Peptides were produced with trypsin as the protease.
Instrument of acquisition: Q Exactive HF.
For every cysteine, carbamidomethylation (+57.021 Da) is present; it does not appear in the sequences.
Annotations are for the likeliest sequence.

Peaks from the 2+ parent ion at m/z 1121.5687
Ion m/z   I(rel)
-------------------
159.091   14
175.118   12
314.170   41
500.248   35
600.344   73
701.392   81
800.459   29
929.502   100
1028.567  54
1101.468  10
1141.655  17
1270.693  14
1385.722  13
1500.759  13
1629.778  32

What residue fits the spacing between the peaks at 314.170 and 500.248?
Gap: 186.078 | Match: tryptophan (W) | Residue mass: 186.079

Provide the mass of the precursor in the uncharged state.
The calculation (m/z − 1.00728) × 2 returns 2241.123 Da.

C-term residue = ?
Arginine, written R.

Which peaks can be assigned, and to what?
- W immonium, 159.091
- y1, 175.118
- b3, 314.170
- b4, 500.248
- y5, 600.344
- y6, 701.392
- y7, 800.459
- y8, 929.502
- y9, 1028.567
- b9, 1101.468
- y10, 1141.655
- y11, 1270.693
- y12, 1385.722
- y13, 1500.759
- y14, 1629.778

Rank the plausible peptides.
ALEWIEDDELVEVTPQSIR - 0.99